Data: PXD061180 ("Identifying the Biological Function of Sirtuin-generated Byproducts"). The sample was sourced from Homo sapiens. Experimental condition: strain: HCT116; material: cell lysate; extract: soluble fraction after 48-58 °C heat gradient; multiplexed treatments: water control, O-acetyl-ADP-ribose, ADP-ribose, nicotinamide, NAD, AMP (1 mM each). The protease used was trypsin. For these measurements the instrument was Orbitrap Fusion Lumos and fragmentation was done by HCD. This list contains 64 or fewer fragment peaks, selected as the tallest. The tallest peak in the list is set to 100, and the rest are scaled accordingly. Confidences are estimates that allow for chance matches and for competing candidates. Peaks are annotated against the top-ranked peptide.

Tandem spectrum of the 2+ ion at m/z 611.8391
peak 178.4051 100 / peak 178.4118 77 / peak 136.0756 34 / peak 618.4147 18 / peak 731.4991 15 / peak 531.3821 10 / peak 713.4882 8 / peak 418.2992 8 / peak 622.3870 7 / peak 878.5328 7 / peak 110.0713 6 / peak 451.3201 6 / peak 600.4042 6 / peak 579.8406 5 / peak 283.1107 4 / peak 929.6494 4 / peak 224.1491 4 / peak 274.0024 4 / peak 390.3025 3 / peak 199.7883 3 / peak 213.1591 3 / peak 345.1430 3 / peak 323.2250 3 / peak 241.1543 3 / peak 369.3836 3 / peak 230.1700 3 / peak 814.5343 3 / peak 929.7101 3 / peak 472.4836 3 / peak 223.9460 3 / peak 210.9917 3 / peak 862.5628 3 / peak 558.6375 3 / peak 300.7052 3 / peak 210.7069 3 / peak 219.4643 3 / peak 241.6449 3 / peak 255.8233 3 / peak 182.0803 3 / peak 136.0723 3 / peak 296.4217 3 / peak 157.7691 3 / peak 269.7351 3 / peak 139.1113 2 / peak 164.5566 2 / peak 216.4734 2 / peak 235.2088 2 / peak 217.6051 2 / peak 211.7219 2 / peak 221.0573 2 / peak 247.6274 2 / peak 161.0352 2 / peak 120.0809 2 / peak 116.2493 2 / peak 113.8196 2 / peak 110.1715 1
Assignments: 136.0756: Imm-Y, 182.0803: y1+, 345.1430: y2+, 390.3025: a1+, 418.2992: b1+, 531.3821: b2+, 579.8406: precursor-CH4SO++, 600.4042: b3-H2O+, 618.4147: b3+, 713.4882: b4-H2O+, 731.4991: b4+, 814.5343: b5-CH4SO+, 878.5328: b5+
Best match: [+304.2071]-ILSIM[+15.9949]YY [99%]
Modified residues: a TMTpro tag on the N-terminus and oxidation on M5; Elemental formula: C52[13C]7H92N8[15N]2O15S; Theoretical neutral mass: 1221.6640 Da; Intensity explained: 29%; Cleavages seen: 6 of 6; Precursor neutral mass: 1221.664 Da; Termini: one end was not made by the enzyme; Residues whose order the peaks leave open: none